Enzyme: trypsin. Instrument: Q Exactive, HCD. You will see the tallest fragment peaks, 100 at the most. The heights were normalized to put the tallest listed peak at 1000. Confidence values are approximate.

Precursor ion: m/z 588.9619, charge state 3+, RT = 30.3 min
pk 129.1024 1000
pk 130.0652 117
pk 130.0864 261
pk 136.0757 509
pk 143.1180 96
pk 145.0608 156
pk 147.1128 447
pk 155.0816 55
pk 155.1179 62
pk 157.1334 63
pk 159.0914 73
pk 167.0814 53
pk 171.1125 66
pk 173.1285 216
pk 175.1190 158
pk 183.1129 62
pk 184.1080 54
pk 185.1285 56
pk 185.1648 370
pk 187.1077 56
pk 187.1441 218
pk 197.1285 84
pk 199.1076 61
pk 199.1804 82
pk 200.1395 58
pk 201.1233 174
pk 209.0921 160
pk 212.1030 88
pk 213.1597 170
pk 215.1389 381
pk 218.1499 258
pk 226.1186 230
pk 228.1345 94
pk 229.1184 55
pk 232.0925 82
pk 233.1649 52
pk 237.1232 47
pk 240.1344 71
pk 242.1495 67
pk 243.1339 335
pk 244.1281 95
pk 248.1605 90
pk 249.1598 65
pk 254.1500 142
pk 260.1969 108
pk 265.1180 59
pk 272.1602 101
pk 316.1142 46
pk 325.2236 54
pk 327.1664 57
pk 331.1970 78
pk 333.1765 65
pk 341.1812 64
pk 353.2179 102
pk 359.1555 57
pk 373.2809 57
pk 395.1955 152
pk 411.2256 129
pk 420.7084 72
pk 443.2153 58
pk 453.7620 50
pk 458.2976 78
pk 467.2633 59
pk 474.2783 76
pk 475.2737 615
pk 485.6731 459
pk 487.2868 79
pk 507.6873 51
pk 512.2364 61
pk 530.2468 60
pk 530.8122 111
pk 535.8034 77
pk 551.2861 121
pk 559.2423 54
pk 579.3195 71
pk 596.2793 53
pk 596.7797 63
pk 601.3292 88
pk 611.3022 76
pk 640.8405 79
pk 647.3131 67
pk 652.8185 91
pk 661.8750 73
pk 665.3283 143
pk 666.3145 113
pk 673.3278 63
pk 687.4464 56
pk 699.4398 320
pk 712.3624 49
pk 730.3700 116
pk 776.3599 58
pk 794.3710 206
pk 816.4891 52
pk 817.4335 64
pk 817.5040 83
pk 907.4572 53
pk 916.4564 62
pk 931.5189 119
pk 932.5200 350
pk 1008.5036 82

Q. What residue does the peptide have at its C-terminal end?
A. K = lysine.

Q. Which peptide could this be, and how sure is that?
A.
1. LEQ[+0.9840]ASVQTIENGVM[+15.9949]TK (95%)

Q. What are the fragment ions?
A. 147.1128 y1 +K; 248.1605 y2 +T; 395.1955 y3 +M[+15.9949]; 551.2861 y5 +GV; 665.3283 y6 +N; 794.3710 y7 +E; 907.4572 y8 +I; 1008.5036 y9 +T; 243.1339 b2 +LE; 443.2153 b4 +Q[+0.9840]A; 530.2468 b5 +S; 129.1024 y1-H2O; 130.0864 y1-NH3; 331.1970 y3-CH4SO; 487.2868 y5-CH4SO; 601.3292 y6-CH4SO; 647.3131 y6-H2O; 730.3700 y7-CH4SO; 776.3599 y7-H2O; 512.2364 b5-H2O; 611.3022 b6-H2O; 215.1389 a2

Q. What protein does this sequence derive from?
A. Isocitrate dehydrogenase [NADP] (Cthe_0285, A3DC45, Acetivibrio thermocellus), residues 356 to 371.

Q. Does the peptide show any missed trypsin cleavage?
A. It has none.